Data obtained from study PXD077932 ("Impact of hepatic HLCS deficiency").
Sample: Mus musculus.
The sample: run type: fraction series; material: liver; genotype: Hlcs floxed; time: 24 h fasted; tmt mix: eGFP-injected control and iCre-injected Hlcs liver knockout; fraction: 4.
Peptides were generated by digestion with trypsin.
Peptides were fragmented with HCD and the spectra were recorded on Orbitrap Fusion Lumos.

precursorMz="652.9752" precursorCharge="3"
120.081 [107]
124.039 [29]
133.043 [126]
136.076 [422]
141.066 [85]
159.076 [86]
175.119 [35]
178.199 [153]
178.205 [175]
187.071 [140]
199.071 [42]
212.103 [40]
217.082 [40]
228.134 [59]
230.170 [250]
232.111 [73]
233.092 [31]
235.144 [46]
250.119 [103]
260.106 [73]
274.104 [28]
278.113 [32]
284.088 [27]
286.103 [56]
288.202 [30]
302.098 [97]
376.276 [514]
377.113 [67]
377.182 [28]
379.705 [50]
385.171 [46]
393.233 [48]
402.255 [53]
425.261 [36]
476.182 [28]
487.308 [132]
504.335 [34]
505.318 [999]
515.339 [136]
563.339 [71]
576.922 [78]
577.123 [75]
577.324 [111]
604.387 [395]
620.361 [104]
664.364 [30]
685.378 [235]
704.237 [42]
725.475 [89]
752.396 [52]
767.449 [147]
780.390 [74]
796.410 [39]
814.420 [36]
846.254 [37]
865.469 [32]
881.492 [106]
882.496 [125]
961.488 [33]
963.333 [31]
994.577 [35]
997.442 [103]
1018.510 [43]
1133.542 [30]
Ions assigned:
505.318: y2
376.276: y1
136.076: Imm-Y
604.387: y3
230.170: intact tag
767.449: y4
187.071: b2
487.308: y2-H2O
133.043: Imm-C(cam)
881.492: y5
250.119: internal-NY-CO
302.098: b3
159.076: a2
260.106: internal-C[Carbamidomethyl]V
232.111: internal-C[Carbamidomethyl]V-CO
377.113: internal-SEC[Carbamidomethyl]
228.134: internal-IN
704.237: b7
199.071: internal-ES-H2O
217.082: internal-ES
846.254: b8-H2O
994.577: y6
278.113: internal-NY
963.333: b9
377.182: internal-NYV
274.104: a3
476.182: internal-SEC[Carbamidomethyl]V
284.088: b3-H2O
Match: GEDGESEC[Carbamidomethyl]VINYVEK[TMT6plex], secure
PTMs: carbamidomethylation on C8 and a TMT 6/10/11-plex tag on K15 | Elemental formula: C79[13C]4H130N19[15N]O32S | Precursor error: +2.7 ppm | Share of listed intensity explained: 62% | Source protein: Cytosolic 10-formyltetrahydrofolate dehydrogenase (Aldh1l1, Q8R0Y6) | Position in protein: 397-411 | Observed mass: 1955.904 Da | Residues the ladder does not order: G1-E2, G4-E7, C8-V9